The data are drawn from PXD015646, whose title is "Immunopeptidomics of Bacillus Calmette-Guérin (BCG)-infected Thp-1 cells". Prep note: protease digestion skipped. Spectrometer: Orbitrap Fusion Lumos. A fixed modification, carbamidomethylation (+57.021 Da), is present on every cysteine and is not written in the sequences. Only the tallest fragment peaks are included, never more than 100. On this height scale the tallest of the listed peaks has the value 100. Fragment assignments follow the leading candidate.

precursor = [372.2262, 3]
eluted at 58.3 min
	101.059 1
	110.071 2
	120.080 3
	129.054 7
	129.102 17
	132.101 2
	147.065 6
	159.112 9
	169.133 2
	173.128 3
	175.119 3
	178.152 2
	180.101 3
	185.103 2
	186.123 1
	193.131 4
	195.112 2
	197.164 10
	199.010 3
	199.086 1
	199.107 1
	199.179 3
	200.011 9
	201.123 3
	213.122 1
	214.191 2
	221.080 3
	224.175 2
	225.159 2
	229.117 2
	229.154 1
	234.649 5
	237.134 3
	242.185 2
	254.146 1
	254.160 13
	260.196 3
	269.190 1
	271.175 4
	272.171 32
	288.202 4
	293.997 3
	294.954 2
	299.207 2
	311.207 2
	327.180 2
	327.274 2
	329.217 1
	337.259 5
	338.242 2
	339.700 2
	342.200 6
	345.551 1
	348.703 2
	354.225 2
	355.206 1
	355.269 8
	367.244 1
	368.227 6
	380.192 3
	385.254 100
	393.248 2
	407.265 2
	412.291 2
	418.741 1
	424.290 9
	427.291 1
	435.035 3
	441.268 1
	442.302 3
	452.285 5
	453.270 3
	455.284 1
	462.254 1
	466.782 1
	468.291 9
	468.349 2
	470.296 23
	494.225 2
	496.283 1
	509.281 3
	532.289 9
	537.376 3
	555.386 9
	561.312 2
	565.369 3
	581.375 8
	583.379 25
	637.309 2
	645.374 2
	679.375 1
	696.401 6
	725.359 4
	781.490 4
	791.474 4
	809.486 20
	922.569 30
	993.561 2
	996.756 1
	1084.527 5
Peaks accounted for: {"132.101": "y1 +L", "288.202": "y2 +R", "385.254": "y3 +P", "193.131": "y3(2+)", "532.289": "y4 +M[Oxidation]", "645.374": "y5 +L", "242.185": "b2 +KL", "355.269": "b3 +L", "470.296": "b4 +D", "583.379": "b5 +L", "271.175": "y2-NH3", "367.244": "y3-H2O", "368.227": "y3-NH3", "468.291": "y4-CH4SO", "581.375": "y5-CH4SO", "696.401": "y6-CH4SO", "809.486": "y7-CH4SO", "922.569": "y8-CH4SO", "224.175": "b2-H2O", "225.159": "b2-NH3", "337.259": "b3-H2O", "338.242": "b3-NH3", "169.133": "b3-H2O(2+)", "452.285": "b4-H2O", "453.270": "b4-NH3", "565.369": "b5-H2O", "214.191": "a2", "327.274": "a3", "442.302": "a4", "555.386": "a5", "342.200": "internal LLD", "455.284": "internal LLDL"}
Leading candidate: KLLDLM[Oxidation]PRL
Est. probability: 99%
Precursor mass error: -1.1 ppm | Bonds covered: 7 of 8 | Protein match: Integrator complex subunit 4 (INTS4, Q96HW7) | Position in protein: 779-787 | Precursor neutral mass: 1113.657 Da | Order not shown by the fragments: K1-L2